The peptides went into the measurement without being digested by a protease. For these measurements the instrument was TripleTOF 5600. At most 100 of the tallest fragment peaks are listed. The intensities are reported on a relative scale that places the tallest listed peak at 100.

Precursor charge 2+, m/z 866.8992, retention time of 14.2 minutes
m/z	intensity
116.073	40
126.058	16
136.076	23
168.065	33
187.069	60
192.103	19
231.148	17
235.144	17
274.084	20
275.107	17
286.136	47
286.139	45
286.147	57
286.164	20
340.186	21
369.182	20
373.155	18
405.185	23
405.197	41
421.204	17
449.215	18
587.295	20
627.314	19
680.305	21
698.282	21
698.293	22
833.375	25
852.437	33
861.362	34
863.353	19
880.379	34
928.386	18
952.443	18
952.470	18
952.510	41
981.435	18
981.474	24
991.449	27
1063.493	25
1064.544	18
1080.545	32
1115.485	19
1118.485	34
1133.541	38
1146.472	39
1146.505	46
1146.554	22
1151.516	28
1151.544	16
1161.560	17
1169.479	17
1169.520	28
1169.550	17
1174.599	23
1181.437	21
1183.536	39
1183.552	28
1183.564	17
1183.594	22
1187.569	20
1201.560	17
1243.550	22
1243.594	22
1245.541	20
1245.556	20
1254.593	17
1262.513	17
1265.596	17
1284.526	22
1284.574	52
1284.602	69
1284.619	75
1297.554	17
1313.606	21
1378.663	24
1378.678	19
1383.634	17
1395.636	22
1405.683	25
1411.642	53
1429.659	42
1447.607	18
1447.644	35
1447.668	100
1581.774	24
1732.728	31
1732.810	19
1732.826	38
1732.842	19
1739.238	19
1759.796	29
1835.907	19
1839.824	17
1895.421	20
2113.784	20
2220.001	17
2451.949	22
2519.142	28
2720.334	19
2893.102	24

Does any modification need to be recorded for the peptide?
Modifications to report: none.

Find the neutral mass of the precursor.
The m/z less the proton mass (1.00728), all multiplied by 2, is 1731.784 Da.

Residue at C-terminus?
Proline, P.

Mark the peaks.
y1 (116.073); y6 (587.295); y9 (952.470); y10 (1080.545); y11 (1183.536); y12 (1284.602); y13 (1447.644); b2 (187.069); b3 (286.139); b4 (449.215); b8 (880.379); b10 (1146.472); b11 (1243.550); b13 (1429.659); y10-NH3 (1063.493); b8-NH3 (863.353); b9-H2O (991.449); b13-H2O (1411.642); a4 (421.204); a10 (1118.485); Imm-Y (136.076)

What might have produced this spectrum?
GEVYTCQVEHPSVTSP (0.99)

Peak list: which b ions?
b2, b3, b4, b8, b10, b11 and b13.

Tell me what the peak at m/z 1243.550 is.
That peak, m/z 1243.550, is b11: the first 11 residues (GEVYTCQVEHP), charge 1+.

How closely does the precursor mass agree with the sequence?
Calc. m/z 866.8960, error +3.7 ppm.